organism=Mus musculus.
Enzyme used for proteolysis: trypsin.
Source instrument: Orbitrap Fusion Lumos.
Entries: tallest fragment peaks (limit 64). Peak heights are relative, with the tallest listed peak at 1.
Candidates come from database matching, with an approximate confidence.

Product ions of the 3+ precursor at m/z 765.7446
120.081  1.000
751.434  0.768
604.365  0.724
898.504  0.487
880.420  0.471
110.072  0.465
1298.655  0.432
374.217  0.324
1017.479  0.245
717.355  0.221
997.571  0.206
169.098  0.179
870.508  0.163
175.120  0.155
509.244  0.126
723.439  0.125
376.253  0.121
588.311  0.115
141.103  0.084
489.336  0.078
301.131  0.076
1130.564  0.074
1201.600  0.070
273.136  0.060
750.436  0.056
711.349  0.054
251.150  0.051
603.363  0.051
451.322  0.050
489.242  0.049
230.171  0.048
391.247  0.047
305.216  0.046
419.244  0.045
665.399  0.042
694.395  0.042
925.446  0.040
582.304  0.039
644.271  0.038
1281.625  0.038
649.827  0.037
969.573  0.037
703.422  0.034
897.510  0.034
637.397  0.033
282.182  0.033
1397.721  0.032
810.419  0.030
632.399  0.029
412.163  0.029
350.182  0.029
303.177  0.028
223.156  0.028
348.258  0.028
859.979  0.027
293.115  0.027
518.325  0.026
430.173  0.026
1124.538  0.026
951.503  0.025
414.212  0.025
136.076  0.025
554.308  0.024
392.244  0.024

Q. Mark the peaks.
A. y1+ 175.120, y2+ 303.177, y3+ 374.217, y4+ 489.242, y5+ 588.311, y6+ 717.355, y7+ 880.420, y8+ 1017.479, y8++ 509.244, y9+ 1130.564, y10+ 1201.600, y11+ 1298.655, y11++ 649.827, y12+ 1397.721, b1+ 376.253, b2+ 489.336, b3+ 604.365, b4+ 751.434, b5+ 898.504, b6+ 997.571, y11-NH3+ 1281.625, a1+ 348.258, a4+ 723.439, a5+ 870.508, a6+ 969.573, PA-CO internal 141.103, PA internal 169.098, LH-CO internal 223.156, LH internal 251.150, HY-CO internal 273.136, PAL internal 282.182, YE internal 293.115, HY internal 301.131, HYE-H2O internal 412.163, LHY internal 414.212, PALH internal 419.244, HYE internal 430.173, PALHY internal 582.304, PALHYE internal 711.349, imm H 110.072, imm F 120.081, imm Y 136.076, tag ion 305.216

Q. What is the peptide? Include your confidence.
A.
1. [+304.2071]-ALDFFVPALHYEVDAQR, probability 0.99

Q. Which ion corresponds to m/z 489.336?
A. m/z 489.336: b2+, the first 2 residues (AL), charge 1+.

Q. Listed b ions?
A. b1, b2, b3, b4, b5 and b6.

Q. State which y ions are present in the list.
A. y1, y2, y3, y4, y5, y6, y7, y8, y9, y10, y11 and y12.

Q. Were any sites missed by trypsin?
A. Missed cleavages: none.